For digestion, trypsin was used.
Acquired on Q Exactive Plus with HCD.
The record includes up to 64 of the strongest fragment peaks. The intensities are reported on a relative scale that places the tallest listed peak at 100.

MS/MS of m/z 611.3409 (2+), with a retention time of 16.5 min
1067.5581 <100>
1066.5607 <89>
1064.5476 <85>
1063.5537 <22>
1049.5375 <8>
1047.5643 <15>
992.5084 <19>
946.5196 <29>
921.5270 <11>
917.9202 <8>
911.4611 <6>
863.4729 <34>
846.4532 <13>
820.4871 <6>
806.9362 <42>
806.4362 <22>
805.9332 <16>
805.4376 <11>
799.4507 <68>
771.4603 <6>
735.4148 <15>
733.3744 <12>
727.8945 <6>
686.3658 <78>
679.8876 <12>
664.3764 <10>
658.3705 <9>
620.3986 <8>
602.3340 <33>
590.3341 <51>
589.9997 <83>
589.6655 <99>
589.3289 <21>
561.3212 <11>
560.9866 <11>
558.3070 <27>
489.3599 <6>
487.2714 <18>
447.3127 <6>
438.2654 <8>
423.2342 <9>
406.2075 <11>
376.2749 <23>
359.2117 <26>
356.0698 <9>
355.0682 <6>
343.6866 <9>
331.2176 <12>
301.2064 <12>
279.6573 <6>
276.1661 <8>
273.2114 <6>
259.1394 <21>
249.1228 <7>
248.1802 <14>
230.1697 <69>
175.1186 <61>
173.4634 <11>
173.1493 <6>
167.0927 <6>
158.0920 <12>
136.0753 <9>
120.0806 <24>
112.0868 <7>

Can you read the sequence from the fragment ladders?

Neutral precursor mass: 1220.667 Da, from m/z 611.3409 at charge 2+.

Start at 19.018 (water plus a proton) and follow the y series from the C-terminus:
y1 175.1186: +156.1008 = R
y2 276.1661: +101.0475 = T
y3 423.2342: +147.0681 = F
y5 664.3764: +241.1422 = a gap that fits L/I + Q (order open)
y6 735.4148: +71.0384 = A
y7 863.4729: +128.0581 = Q
From the final y ion to the whole peptide (MH+): 358.20 = E with the terminal +229.16

b series, reading in from the N-terminus, initial value a proton (1.007):
b1 359.2117: +358.2044 = E with the terminal +229.16
b2 487.2714: +128.0597 = Q
b3 558.3070: +71.0356 = A
b4 686.3658: +128.0588 = Q
b5 799.4507: +113.0849 = L/I
b6 946.5196: +147.0689 = F
b7 1047.5643: +101.0447 = T
Remaining mass between the last b ion and MH+ - H2O: 156.10 = R

The peptide (tmt)-EQAQLFTR is the match, with a theoretical mass of 1220.672 Da. These steps cannot tell L from I.

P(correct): 99%
Peak annotations:
immonium R-NH3	112.0868
immonium F	120.0806
y1-NH3+	158.0920
y1+	175.1186
intact tag	230.1697
y2-NH3+	259.1394
y2+	276.1661
a1+	331.2176
b1+	359.2117
y3-NH3+	406.2075
y3+	423.2342
b2+	487.2714
b3+	558.3070
prec-H2O++	602.3340
a4+	658.3705
y5+	664.3764
b4+	686.3658
y6+	735.4148
a5+	771.4603
b5+	799.4507
y7-NH3+	846.4532
y7+	863.4729
b6+	946.5196
b7+	1047.5643